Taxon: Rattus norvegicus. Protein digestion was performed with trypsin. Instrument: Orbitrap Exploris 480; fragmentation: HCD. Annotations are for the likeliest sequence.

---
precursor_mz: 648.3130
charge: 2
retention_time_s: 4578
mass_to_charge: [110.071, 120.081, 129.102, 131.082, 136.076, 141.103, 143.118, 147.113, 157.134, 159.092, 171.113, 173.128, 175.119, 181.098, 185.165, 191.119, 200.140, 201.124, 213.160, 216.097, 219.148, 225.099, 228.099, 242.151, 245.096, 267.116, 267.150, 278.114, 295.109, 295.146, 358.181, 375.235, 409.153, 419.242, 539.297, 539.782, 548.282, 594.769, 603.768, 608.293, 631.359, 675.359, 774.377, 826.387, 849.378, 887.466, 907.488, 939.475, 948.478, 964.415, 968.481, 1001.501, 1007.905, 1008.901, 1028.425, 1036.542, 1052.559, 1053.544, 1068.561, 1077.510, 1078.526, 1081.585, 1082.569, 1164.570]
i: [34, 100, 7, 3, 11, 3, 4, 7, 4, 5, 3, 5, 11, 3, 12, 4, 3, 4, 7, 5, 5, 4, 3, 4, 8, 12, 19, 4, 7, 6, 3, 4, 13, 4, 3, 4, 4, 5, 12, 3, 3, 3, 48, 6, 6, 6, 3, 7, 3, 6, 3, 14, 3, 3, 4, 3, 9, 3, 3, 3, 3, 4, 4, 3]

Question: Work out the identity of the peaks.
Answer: 175.12 y1 +R | 419.24 y3 +PF | 548.28 y4 +E | 774.38 y6 +PE | 887.47 y7 +L | 1001.50 y8 +N | 1164.57 y9 +Y | 295.11 b2 +MY | 409.15 b3 +N | 267.12 a2 | 278.11 int(YN) | 120.08 F immonium | 136.08 Y immonium

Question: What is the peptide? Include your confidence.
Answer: MYNLPEEPFR (firm)

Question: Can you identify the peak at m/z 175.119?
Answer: m/z 175.119 is assigned as y1, that is, the last residue (R), charge 1+.

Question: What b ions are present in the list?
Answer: b2 and b3.

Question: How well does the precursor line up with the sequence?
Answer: Expected m/z 648.3081; deviation +7.6 ppm.